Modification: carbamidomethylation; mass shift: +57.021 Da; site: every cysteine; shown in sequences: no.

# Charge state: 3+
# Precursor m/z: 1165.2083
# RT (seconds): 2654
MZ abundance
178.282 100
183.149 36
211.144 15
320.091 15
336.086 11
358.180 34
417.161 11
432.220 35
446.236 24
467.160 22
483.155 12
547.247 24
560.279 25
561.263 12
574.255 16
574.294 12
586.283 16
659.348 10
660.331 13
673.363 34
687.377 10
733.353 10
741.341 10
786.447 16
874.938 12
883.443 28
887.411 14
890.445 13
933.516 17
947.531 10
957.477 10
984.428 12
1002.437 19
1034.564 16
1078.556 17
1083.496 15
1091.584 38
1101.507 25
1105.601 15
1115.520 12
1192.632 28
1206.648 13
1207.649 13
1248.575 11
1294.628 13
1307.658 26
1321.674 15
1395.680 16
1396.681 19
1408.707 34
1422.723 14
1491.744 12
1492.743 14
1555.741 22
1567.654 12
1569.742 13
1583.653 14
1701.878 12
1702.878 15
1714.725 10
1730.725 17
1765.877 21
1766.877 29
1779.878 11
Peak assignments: 432.220 -> y4, 659.348 -> y6, 1307.658 -> y12, 1408.707 -> y13, 1555.741 -> y14, 1765.877 -> y16, 883.443 -> y16^2, 417.161 -> b4, 1115.520 -> b10, 1491.744 -> y14-CH4SO, 1701.878 -> y16-CH4SO, 874.938 -> y16-NH3^2, 1492.743 -> y14-CH4SO 13C, 1702.878 -> y16-CH4SO 13C, 1766.877 -> y16 13C
Peptide: ETGEVKEQDVFM[Oxidation]GDFPLM[Oxidation]TETGTFIINGAER
Posterior probability: 90%
Molecular formula: C151H233N37O54S2 | Monoisotopic mass: 3492.6065 Da | Error: -1.0 ppm | Intensity explained: 24% | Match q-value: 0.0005 | Neutral mass: 3492.603 Da

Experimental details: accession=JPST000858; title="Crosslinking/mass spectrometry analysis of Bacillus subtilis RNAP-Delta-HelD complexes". Crosslinking mass spectrometry was used to probe how binding of the delta subunit and HelD reshapes Bacillus subtilis RNA polymerase. RNAP purified from a helD/rpoE deletion strain was assembled alone, with delta, with HelD, or with both. Each complex was crosslinked with sulfo-SDA and analysed unfractionated and as size-exclusion fractions enriched for crosslinked peptides. Digest: trypsin. The spectra were recorded on Orbitrap Fusion Lumos.